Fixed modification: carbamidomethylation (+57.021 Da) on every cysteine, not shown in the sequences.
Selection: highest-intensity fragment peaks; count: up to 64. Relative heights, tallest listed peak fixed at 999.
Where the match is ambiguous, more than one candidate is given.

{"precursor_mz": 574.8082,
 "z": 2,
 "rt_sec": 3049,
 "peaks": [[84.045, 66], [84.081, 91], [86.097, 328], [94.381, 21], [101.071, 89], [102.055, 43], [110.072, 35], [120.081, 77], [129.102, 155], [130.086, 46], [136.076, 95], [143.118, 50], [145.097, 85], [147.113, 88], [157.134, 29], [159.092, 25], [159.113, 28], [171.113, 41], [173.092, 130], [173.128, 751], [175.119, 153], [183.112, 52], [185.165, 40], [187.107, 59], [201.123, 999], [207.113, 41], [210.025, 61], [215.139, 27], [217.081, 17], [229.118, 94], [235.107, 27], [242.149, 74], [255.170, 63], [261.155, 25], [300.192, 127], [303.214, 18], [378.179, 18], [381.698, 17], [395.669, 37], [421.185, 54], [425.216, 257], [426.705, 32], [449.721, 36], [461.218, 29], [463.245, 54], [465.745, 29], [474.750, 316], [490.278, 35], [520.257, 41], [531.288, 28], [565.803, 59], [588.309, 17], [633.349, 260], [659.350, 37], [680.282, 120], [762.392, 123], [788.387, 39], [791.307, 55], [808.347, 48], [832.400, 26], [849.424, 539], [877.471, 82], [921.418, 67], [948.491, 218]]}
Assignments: y1 at 175.119, y2 at 303.214, y3 at 463.245, y5 at 633.349, y6 at 762.392, y6++ at 381.698, y7 at 849.424, y7++ at 425.216, y8 at 948.491, y8++ at 474.750, y9++ at 531.288, b2 at 201.123, b3 at 300.192, y7-NH3 at 832.400, y8-H2O++ at 465.745, b2-H2O at 183.112, a2 at 173.128, precursor-H2O++ at 565.803, int GL-CO at 143.118, int VS-CO at 159.113, int GL at 171.113, int VS at 187.107, int SE at 217.081, imm(E-H2O) at 84.045, imm(K-NH3) at 84.081, imm(L/I) at 86.097, imm(E) at 102.055
Rank 1: SLVSEGLCKR
Probability correct: 99%
Other possibilities: none close
Modified residues: only the fixed ones
Chemical formula: C47H85N15O16S
Error: -0.1 ppm
Bonds covered: 8 of 9
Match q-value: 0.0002
Protein match: S-adenosylmethionine synthase (NEMVEDRAFT_v1g237177, A7SEP5)
Residues: 317-326
Precursor neutral mass: 1147.602 Da

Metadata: Biological source: Nematostella vectensis. Cleaved with trypsin. Peptides were fragmented with HCD and the spectra were recorded on Q Exactive.